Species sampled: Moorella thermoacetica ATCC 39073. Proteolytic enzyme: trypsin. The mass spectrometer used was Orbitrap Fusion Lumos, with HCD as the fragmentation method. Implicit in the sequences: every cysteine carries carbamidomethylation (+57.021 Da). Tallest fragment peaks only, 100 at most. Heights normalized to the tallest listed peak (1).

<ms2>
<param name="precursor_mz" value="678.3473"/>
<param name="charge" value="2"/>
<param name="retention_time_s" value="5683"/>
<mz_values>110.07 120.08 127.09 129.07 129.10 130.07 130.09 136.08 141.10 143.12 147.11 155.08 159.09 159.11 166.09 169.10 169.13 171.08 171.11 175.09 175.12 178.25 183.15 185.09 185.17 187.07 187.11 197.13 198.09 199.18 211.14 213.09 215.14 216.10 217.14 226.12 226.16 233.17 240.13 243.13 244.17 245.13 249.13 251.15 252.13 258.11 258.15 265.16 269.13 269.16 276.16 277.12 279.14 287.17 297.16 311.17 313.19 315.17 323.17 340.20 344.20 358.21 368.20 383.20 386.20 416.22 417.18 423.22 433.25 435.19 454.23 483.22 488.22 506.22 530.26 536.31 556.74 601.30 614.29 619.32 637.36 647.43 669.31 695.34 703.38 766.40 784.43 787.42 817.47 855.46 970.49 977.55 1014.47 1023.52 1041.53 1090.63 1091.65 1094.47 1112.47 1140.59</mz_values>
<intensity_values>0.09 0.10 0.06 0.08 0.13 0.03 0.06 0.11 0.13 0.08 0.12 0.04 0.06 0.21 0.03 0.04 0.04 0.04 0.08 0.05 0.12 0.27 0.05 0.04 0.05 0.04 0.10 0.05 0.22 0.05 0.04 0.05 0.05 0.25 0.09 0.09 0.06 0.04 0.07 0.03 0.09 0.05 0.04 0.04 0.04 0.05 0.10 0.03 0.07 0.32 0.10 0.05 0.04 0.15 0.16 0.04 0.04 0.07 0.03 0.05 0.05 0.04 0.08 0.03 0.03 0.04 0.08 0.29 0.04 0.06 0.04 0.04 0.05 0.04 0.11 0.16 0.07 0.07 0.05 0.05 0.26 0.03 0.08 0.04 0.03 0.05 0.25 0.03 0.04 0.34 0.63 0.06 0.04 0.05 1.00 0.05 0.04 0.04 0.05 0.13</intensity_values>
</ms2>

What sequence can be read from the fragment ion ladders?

In neutral form, the 2+ precursor at m/z 678.3473 has a mass of 1354.680 Da.

The y series is read from the C-terminus and starts from water plus a proton (19.018):
y1 147.11: +128.09 = K
y2 276.16: +129.05 = E
y3 423.22: +147.06 = F
y4 536.31: +113.09 = L/I
y5 637.36: +101.05 = T
y6 784.43: +147.07 = F
y7 855.46: +71.03 = A
y8 970.49: +115.03 = D
y9 1041.53: +71.04 = A
y10 1140.59: +99.06 = V
Taking the last y ion from MH+ leaves 215.10 = possibly N + T, or Q + S

Beginning at a proton (1.007), read the b ions from the N-terminus:
b? 129.07: +128.06 = possibly Q, or A + G
b? 216.10: +87.03 = S
b? 315.17: +99.07 = V
b? 386.20: +71.03 = A

The steps fix <gap 128.06>SVADAFTLFEK, where a mass stands for residues that they leave open. L is written for L/I.

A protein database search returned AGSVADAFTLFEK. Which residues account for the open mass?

128.06 Da is AG, whose residues add up to 128.059.
Calculated mass 1354.677 Da; observed 1354.680 Da.

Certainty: 0.99
Ions assigned: 120.08 [F immonium] | 129.07 [b2] | 129.10 [y1-H2O] | 130.09 [y1-NH3] | 143.12 [internal VA-CO] | 147.11 [y1] | 159.11 [internal SV-CO] | 169.10 [internal SV-H2O] | 171.11 [internal VA] | 187.07 [internal AD] | 187.11 [internal SV] | 197.13 [internal TL-H2O] | 198.09 [b3-H2O] | 215.14 [internal TL] | 216.10 [b3] | 249.13 [internal FT] | 258.11 [internal ADA] | 258.15 [y2-H2O] | 276.16 [y2] | 277.12 [internal FE] | 287.17 [a4] | 297.16 [b4-H2O] | 315.17 [b4] | 358.21 [a5] | 368.20 [b5-H2O] | 386.20 [b5] | 423.22 [y3] | 433.25 [internal AFTL] | 435.19 [internal DAFT] | 483.22 [b6-H2O] | 536.31 [y4] | 637.36 [y5] | 784.43 [y6] | 855.46 [y7] | 970.49 [y8] | 1023.52 [y9-H2O] | 1041.53 [y9] | 1140.59 [y10]